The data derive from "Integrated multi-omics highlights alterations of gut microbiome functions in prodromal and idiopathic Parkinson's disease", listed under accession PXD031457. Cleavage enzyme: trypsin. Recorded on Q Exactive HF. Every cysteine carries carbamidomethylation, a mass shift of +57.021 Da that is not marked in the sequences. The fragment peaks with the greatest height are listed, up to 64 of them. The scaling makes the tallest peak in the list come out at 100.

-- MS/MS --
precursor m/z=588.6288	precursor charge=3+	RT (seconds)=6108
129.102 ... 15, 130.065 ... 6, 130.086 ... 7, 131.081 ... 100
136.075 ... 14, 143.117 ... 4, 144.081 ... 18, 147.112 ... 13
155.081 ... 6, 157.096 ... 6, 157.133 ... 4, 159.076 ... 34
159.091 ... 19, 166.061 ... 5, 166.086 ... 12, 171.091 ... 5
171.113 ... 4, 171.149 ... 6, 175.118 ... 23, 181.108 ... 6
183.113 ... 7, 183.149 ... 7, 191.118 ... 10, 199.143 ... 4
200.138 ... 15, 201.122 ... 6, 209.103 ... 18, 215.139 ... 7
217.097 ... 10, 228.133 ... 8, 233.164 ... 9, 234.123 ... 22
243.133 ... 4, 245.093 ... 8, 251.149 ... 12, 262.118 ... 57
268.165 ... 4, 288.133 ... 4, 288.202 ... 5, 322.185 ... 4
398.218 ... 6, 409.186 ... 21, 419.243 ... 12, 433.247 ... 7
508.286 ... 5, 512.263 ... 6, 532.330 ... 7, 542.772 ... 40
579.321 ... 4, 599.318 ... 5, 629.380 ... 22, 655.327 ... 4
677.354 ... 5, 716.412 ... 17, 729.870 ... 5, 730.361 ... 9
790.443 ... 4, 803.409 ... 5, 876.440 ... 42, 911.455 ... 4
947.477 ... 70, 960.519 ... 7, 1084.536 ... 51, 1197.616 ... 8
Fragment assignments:
y1	175.12
y2	288.20
y3	419.24
y4	532.33
y5	629.38
y6	716.41
y7	876.44
y8	947.48
y9	1084.54
y9^2+	542.77
y10	1197.62
y10^2+	599.32
y12^2+	729.87
y13^2+	803.41
b2	159.08
b3-18	288.13
a2	131.08
internal HA-28	181.11
internal HA	209.10
internal FN-28	234.12
internal IH	251.15
internal FN	262.12
internal IHA	322.19
internal FIH	398.22
internal FNF	409.19
internal NFIH	512.26
Top candidate: SAFNFIHACSPIMLR
Probability correct: 0.99
Elemental formula: C79H122N22O20S2 | Mass error: -0.1 ppm | Intensity explained: 68% | Backbone bonds with an ion: 12 of 14 | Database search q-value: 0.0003 | Neutral mass: 1762.865 Da | Stretches of unproven order: S1-A2, N4-F5